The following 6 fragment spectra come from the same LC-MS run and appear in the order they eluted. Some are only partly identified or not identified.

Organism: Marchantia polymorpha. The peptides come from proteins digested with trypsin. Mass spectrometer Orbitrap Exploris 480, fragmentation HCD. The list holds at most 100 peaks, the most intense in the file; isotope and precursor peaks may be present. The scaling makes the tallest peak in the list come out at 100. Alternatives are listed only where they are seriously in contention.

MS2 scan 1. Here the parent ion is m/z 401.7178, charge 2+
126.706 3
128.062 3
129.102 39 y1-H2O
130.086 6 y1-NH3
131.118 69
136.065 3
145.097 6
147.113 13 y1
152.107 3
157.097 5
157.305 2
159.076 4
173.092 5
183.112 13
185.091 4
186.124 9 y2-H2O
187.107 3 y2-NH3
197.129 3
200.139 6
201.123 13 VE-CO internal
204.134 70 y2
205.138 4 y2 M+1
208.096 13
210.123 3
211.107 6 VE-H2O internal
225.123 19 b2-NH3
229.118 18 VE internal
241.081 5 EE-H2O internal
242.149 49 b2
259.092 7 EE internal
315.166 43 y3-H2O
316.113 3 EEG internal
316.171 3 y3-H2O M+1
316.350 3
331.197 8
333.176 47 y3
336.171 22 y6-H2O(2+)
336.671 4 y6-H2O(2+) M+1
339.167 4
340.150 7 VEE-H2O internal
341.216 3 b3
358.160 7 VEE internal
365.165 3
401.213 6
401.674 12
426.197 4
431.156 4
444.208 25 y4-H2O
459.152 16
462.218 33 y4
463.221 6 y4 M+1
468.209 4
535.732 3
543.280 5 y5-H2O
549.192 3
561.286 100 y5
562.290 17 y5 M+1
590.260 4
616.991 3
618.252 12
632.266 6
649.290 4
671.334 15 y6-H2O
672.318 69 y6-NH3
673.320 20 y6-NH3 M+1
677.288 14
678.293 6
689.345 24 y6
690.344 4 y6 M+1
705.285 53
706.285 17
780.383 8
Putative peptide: LQVEEGK (near certain, 98%)
Share of listed intensity explained: 68%
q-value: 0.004
Measured neutral mass: 801.421 Da

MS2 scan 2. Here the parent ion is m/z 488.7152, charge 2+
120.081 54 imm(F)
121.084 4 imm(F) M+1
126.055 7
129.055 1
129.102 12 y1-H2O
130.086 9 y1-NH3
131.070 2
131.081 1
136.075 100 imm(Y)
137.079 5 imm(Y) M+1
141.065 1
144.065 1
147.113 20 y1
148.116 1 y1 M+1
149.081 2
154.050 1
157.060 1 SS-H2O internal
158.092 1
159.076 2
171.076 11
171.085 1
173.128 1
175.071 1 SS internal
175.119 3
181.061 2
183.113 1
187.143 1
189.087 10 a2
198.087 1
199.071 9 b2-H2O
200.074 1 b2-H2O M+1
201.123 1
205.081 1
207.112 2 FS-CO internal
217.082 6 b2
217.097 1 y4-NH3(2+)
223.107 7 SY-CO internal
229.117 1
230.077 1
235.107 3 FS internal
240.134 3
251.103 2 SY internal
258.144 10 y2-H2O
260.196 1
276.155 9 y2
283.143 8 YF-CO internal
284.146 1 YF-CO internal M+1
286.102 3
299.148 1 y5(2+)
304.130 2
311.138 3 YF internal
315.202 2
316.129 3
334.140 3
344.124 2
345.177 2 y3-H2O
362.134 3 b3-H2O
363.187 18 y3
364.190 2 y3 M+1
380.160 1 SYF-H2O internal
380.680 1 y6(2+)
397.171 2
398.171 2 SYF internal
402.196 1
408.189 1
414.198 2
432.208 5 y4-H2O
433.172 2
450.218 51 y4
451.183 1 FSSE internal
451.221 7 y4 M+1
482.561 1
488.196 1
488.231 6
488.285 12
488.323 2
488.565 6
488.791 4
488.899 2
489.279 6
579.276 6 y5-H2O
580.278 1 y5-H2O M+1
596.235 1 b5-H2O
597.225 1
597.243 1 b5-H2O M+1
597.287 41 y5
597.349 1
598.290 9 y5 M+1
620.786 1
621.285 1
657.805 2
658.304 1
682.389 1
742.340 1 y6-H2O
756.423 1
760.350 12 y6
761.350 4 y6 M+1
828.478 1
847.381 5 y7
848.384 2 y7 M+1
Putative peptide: ESYFSSEK (near certain, 99%)
Share of listed intensity explained: 79%
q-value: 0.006
Measured neutral mass: 975.416 Da

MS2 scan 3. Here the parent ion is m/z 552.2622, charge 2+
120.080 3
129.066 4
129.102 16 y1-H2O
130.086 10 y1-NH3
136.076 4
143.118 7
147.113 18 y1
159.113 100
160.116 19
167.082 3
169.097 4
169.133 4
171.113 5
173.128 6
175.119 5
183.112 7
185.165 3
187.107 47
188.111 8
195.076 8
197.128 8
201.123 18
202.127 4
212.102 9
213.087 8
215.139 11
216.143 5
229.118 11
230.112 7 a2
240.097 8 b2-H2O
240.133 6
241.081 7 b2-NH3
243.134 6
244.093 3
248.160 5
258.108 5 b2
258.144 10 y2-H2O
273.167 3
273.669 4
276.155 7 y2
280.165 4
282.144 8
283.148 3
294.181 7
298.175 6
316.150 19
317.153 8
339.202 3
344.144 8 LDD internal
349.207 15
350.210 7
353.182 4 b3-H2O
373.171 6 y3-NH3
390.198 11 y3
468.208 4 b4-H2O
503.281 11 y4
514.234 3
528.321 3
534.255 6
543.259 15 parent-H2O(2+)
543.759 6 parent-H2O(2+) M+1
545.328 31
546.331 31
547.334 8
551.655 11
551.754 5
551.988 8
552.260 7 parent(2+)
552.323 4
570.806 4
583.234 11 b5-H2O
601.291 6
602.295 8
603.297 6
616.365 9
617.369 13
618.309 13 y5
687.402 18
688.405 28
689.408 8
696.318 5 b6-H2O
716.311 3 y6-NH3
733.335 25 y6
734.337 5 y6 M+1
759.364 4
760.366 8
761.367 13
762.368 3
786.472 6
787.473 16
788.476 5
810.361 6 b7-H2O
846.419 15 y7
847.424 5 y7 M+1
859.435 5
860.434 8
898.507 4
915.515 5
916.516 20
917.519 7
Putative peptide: QELDDLNEK (near certain, 99%)
Share of listed intensity explained: 25%
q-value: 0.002
Measured neutral mass: 1102.510 Da
Probably mixed in: SVEVAAPVTTK, charge 2, m/z 551.31; its peaks: 187.11 is b2, 248.16 is y2, 316.15 is b3, 349.21 is y3, 545.33 is y5, 616.37 is y6, 687.40 is y7, 786.47 is y8, 915.52 is y9

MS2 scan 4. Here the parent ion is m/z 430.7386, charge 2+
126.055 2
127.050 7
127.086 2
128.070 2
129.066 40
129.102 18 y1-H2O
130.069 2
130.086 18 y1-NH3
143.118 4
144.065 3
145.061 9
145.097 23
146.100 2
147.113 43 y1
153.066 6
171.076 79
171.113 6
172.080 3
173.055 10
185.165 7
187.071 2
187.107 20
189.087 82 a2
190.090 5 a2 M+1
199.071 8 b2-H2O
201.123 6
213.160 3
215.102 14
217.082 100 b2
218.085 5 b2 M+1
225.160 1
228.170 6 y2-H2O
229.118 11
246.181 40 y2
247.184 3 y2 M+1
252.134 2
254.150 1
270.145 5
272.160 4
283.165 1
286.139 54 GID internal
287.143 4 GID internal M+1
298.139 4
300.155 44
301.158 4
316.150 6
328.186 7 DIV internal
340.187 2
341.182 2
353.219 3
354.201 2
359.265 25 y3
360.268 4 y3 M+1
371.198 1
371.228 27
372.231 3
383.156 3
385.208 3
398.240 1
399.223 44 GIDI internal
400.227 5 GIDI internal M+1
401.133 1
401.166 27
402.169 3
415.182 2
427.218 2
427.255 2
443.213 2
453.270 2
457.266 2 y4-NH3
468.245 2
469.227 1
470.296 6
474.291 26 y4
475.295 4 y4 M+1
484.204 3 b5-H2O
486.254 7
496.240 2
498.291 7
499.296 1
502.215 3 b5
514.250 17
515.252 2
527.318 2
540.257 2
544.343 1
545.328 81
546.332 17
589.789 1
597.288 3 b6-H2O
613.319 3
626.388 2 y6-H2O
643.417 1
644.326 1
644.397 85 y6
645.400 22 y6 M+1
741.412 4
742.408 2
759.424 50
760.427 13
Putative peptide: ESGIDIVK (long shot, 15%); or ESGIDVIK (long shot, 10%)
Measured neutral mass: 859.463 Da

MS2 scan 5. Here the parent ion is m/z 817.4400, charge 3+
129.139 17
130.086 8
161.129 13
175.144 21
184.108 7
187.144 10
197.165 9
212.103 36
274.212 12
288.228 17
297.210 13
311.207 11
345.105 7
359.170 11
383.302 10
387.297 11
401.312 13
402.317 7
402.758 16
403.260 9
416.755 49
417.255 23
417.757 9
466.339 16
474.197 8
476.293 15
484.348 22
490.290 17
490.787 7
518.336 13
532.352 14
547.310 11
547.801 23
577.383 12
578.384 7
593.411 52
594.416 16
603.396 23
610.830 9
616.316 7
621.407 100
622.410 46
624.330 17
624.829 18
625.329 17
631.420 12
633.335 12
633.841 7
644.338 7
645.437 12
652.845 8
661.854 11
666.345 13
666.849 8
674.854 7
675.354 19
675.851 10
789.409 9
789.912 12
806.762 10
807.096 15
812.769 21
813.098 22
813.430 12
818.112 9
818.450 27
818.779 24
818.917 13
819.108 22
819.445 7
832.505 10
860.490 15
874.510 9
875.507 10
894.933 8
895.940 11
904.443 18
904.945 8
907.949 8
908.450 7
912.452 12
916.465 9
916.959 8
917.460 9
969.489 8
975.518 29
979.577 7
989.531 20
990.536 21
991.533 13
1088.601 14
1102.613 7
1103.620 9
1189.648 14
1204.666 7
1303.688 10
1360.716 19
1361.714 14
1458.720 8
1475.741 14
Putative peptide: no reliable match
Measured neutral mass: 2449.298 Da

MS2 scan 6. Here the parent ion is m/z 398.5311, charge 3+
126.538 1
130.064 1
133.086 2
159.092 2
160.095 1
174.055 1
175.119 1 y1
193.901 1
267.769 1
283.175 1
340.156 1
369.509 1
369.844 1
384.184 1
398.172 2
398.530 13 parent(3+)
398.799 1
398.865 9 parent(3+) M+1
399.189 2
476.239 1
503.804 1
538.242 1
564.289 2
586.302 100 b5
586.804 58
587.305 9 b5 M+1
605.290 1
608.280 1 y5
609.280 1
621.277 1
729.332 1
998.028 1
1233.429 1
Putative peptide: RERSGSMTNR (toss-up, 50%)
Measured neutral mass: 1192.571 Da